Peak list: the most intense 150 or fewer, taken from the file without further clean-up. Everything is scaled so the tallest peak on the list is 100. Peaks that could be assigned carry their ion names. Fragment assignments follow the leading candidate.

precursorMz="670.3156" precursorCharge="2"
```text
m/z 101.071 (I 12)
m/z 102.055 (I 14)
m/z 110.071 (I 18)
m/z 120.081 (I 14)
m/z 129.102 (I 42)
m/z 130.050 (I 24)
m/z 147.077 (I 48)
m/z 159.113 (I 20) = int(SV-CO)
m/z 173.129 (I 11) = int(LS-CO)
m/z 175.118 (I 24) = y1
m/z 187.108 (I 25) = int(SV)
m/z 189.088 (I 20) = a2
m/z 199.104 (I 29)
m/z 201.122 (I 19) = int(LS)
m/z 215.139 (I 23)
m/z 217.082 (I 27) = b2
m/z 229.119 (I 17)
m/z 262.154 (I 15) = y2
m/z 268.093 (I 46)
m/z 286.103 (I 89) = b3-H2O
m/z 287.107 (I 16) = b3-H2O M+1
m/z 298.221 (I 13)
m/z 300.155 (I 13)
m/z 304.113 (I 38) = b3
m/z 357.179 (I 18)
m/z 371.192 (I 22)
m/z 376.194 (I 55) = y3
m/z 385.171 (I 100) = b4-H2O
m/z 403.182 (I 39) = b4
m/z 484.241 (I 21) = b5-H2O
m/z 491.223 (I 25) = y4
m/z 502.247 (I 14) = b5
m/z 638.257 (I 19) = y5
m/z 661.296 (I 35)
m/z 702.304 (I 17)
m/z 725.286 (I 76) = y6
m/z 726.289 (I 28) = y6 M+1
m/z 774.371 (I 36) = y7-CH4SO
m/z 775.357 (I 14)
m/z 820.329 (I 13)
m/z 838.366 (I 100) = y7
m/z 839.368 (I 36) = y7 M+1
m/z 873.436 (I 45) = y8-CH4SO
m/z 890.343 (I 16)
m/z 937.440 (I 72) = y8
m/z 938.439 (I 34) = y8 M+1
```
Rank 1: DTSVVLSM(+15.99)DNSR
Estimated confidence: strong
Mods: oxidation on M8
Intensity explained: 69%
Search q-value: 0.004
Observed mass: 1338.617 Da
Termini: one end was not made by the enzyme
Order not fixed by the main ion series: D1-T2

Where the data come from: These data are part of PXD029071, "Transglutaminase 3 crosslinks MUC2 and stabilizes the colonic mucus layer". Organism(s): Mus musculus. Conditions of this sample: strain: C57BL/6N; material: colonic mucus, MUC2 gel band; genotype: wild type. Cleavage enzyme: trypsin. Spectra were acquired on Q Exactive HF.